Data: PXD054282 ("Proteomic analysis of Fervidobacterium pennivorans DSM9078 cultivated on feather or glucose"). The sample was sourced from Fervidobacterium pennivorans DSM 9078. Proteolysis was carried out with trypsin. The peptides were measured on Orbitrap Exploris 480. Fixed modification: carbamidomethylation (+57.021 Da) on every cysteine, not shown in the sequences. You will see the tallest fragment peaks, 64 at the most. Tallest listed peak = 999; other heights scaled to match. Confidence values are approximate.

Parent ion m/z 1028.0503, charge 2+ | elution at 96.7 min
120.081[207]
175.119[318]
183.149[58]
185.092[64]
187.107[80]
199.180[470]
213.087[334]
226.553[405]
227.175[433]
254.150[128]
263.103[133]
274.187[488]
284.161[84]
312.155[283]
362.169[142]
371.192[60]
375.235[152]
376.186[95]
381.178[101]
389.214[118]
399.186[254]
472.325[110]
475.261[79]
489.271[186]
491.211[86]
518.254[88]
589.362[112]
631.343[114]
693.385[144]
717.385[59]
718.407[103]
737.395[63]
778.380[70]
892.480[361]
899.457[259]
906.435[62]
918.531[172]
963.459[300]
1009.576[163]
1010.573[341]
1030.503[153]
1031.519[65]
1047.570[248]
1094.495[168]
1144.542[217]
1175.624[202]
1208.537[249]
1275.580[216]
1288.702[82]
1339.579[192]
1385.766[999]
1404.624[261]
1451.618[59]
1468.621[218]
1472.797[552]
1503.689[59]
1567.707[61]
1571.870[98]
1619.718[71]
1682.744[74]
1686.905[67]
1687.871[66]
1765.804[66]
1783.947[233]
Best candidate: ASIPDVSPLQESIETISLR (confidence 0.99)
PTMs: none; Elemental formula: C89H151N23O32; Monoisotopic mass: 2054.0895 Da; Precursor mass error: -1.7 ppm; Backbone bonds with an ion: 13 of 18; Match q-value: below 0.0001; Source protein: Uncharacterized protein (Ferpe_1377, H9UD60); Position in protein: 198-216; Protein's organism: Fervidobacterium pennivorans; Precursor neutral mass: 2054.086 Da; Residues whose order the peaks leave open: A1-I3, S12-I13, T15-I16, S17-L18
Fragment matches:
ion	m/z
y(1)	175.12
b(3)-H2O	254.15
int. VSP	284.16
int. PDV	312.16
int. LQE	371.19
y(3)	375.24
int. PDVS	399.19
y(5)	589.36
y(12)(2+)	693.39
y(6)	718.41
y(16)(2+)	892.48
y(8)	918.53
y(9)	1047.57
y(10)	1175.62
y(11)	1288.70
y(12)	1385.77
y(13)	1472.80
y(14)	1571.87
y(15)	1686.91
y(16)	1783.95